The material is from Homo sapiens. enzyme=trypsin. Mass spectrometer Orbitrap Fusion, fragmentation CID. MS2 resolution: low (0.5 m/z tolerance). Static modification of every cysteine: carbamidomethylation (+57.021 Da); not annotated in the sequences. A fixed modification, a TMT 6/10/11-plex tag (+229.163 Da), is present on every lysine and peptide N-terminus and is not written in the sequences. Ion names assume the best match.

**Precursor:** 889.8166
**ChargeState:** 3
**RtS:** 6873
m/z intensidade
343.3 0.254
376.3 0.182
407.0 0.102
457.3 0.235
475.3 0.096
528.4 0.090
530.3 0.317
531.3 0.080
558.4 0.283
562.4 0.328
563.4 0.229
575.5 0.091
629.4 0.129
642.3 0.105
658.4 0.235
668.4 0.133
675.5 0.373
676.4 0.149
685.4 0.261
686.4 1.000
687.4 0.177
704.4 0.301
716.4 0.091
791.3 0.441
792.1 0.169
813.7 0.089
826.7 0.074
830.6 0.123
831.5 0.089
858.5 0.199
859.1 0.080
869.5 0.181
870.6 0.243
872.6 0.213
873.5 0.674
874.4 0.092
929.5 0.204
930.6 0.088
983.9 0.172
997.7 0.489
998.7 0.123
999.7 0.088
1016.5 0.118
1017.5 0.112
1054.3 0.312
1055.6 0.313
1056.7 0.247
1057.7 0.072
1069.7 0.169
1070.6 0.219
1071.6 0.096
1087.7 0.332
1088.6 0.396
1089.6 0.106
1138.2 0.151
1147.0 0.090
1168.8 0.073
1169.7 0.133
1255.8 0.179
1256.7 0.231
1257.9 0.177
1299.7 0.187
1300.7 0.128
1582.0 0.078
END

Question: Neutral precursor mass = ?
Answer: 2666.428 Da, obtained as 3 × (m/z − 1.00728).

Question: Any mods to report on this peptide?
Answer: No modification to report.

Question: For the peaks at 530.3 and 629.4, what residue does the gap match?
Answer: A gap of 99.1 fits valine (V), residue mass 99.1.

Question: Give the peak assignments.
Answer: 376.3 -> y1 +K | 475.3 -> y2 +V | 562.4 -> y3 +S | 675.5 -> y4 +L | 407.0 -> y5^2 +H | 869.5 -> y6 +G | 1055.6 -> y8 +GE | 528.4 -> y8^2 | 1168.8 -> y9 +L | 1255.8 -> y10 +S | 791.3 -> y13^2 +PDI | 530.3 -> b4 | 629.4 -> b5 +V | 716.4 -> b6 +S | 830.6 -> b8 +GG | 929.5 -> b9 +V | 1016.5 -> b10 +S | 1087.7 -> b11 +A | 1299.7 -> b13 +PD | 1147.0 -> b23^2 | 457.3 -> y2-18 | 658.4 -> y4-17 | 1069.7 -> y20^2 or b11-18 | 531.3 -> b4 iso1 | 676.4 -> y4 iso1 | 930.6 -> b9 iso1 | 1056.7 -> y8 iso1 | 1300.7 -> b13 iso1

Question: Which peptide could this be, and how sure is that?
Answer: GGADVSGGVSAPDISLGEGHLSVK (99%)

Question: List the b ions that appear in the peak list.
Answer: b4, b5, b6, b8, b9, b10, b11, b13 and b23.

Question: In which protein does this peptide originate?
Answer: Neuroblast differentiation-associated protein AHNAK (AHNAK, Q09666), residues 5568 to 5591.